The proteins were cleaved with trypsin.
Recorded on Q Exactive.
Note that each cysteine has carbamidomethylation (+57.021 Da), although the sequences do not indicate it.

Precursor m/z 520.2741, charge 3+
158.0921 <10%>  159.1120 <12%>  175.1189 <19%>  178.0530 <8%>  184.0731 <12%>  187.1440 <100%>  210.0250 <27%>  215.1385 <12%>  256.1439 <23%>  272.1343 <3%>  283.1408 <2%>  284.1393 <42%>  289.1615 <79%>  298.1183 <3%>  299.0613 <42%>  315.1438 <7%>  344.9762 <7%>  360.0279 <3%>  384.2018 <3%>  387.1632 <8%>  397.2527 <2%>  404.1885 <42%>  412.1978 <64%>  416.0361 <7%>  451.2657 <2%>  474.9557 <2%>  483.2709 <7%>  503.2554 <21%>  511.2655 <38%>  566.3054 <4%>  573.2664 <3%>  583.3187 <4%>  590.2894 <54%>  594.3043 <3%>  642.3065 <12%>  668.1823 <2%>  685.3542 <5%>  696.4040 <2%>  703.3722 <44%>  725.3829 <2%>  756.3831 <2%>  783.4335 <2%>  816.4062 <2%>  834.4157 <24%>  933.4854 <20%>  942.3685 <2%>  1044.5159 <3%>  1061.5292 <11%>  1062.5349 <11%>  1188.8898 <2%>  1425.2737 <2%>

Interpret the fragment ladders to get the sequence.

Precursor m/z 520.2741 at 3+ works out to 1557.800 Da neutral mass.

The y ions, taken from the C-terminus, build up from water plus a proton (19.018):
y1 175.1189: +156.1011 = R
y ion 289.1615: +114.0426 = a gap consistent with N, or G + G
y ion 404.1885: +115.0270 = D
y ion 503.2554: +99.0669 = V
y ion 590.2894: +87.0340 = S
y ion 703.3722: +113.0828 = L/I
y ion 834.4157: +131.0435 = M
y ion 933.4854: +99.0697 = V
Going from the last y ion to the whole peptide (MH+): 625.32 = an unresolved gap

From these steps alone: [625.32]VMLSVD[114.0426]R. L is written for L/I.

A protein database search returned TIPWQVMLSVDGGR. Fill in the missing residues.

- TIPWQ: calculated 625.322, observed 625.32
- GG: calculated 114.043, observed 114.0426
Calculated mass 1557.797 Da; observed 1557.800 Da.

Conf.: high, 99%
Explained peaks:
y1	175.1189
y3	289.1615
y4	404.1885
y5	503.2554
y6	590.2894
y7	703.3722
y8	834.4157
y9	933.4854
b2	215.1385
y1-NH3	158.0921
y3-NH3	272.1343
y4-NH3	387.1632
y6-NH3	573.2664
y8-H2O	816.4062
y10-NH3	1044.5159
a2	187.1440
internal PW-CO	256.1439
internal PW	284.1393
internal WQ	315.1438
internal PWQ	412.1978
internal PWQV	511.2655
internal PWQVM	642.3065